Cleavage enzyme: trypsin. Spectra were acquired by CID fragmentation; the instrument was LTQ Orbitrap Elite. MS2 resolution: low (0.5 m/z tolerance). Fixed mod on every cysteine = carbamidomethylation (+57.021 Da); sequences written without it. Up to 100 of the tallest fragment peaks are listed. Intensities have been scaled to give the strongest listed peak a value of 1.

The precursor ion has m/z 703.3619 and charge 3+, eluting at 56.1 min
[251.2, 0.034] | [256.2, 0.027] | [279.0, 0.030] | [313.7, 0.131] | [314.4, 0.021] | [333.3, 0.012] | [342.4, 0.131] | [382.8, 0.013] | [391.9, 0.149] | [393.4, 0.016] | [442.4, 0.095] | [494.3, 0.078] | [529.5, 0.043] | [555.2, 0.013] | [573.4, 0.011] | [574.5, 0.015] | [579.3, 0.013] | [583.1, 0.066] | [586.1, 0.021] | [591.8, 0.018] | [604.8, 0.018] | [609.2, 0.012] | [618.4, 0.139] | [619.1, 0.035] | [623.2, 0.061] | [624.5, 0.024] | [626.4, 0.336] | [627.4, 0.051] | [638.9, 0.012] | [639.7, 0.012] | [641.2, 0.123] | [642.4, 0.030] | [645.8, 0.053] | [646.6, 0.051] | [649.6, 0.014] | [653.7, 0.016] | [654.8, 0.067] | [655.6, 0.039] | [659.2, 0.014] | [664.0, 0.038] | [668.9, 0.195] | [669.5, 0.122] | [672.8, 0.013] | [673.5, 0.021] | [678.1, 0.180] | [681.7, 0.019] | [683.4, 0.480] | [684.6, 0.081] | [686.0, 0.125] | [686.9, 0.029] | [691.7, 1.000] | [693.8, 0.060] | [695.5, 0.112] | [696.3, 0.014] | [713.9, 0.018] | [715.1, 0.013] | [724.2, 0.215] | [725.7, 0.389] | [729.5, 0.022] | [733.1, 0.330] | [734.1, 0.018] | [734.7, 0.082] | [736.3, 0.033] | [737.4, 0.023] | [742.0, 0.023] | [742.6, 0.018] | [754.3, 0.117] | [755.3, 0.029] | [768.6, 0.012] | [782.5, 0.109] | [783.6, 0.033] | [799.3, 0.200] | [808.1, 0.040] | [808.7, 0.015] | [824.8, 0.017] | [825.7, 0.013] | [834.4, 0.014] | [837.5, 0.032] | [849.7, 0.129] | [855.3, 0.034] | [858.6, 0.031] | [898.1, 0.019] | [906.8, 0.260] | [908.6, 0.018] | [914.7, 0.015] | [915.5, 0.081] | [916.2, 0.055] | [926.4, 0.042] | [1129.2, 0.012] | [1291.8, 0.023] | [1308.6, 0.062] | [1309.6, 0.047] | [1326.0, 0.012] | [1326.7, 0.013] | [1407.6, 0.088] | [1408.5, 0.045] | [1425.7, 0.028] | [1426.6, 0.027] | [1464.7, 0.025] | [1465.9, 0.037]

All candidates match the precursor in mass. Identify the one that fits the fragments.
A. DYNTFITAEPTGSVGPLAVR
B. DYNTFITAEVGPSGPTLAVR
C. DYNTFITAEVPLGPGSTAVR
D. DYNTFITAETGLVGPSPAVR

Answer: D (DYNTFITAETGLVGPSPAVR).

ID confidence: almost certain, 99%
Peak annotations: y2-18 (256.2), b2 (279.0), y6^2+ (313.7), y7^2+ (342.4), y8^2+ (391.9), y4 (442.4), b4 (494.3), y13-18^2+ (618.4), b5-18 (623.2), y6 (626.4), b5 (641.2), b5 isotope (642.4), b12-18^2+ (654.8), b12^2+ (664.0), y14-18^2+ (668.9), y14^2+ (678.1), y7 (683.4), y7 isotope (684.6), y15-18^2+ (725.7), b14-18^2+ (733.1), y15^2+ (734.7), b6-18 (736.3), b14^2+ (742.0), b6 (754.3), b6 isotope (755.3), y8 (782.5), y8 isotope (783.6), y16^2+ (808.1), b7-18 (837.5), y17-18^2+ (849.7), b7 (855.3), y17^2+ (858.6), y18^2+ (915.5), b8 (926.4), b13-18 (1407.6), b13-18 isotope (1408.5), b13 (1425.7), b13 isotope (1426.6), b14-18 (1464.7)